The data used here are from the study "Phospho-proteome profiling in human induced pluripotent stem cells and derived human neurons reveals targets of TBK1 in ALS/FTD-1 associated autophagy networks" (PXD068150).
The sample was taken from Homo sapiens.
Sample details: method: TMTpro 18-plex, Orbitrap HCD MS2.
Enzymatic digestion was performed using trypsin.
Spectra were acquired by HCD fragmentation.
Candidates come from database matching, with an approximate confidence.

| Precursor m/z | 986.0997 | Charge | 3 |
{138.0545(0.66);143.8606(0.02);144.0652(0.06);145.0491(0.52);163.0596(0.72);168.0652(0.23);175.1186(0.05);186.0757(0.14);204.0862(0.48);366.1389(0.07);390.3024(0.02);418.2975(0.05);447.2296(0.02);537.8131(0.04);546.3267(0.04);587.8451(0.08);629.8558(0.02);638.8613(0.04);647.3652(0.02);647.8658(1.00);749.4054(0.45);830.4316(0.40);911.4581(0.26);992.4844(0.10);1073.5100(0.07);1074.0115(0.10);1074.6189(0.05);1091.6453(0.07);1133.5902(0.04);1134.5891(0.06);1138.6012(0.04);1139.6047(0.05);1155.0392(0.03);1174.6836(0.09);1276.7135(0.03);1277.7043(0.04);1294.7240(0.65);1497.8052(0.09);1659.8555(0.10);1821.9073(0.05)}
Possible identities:
1. [+304.2071]-LLN[+1864.6342]GSQR, probability 90%
Modified residues: a TMTpro tag on the N-terminus and an N-glycan of composition HexNAc2Hex9 on N3
Chemical formula: C110[13C]7H199N15[15N]2O69
Theoretical neutral mass: 2955.2761 Da
Protein: Prolyl 3-hydroxylase 1 (P3H1, Q32P28)
Location: 465-471
Organism: Homo sapiens
Observed mass: 2955.277 Da
Peaks accounted for:
647.8658,Y1++
138.0545,ox HexNAc fragment
1294.7240,Y1
204.0862,ox HexNAc
749.4054,Y2++
830.4316,Y3++
911.4581,Y4++
168.0652,ox HexNAc-2H2O
186.0757,ox HexNAc-H2O
1659.8555,Y3
992.4844,Y5++
1497.8052,Y2
1091.6453,Y0
366.1389,ox HexHexNAc
144.0652,ox HexNAc fragment
418.2975,b1
1821.9073,Y4
175.1186,y1
546.3267,Y0++
390.3024,a1
447.2296,y4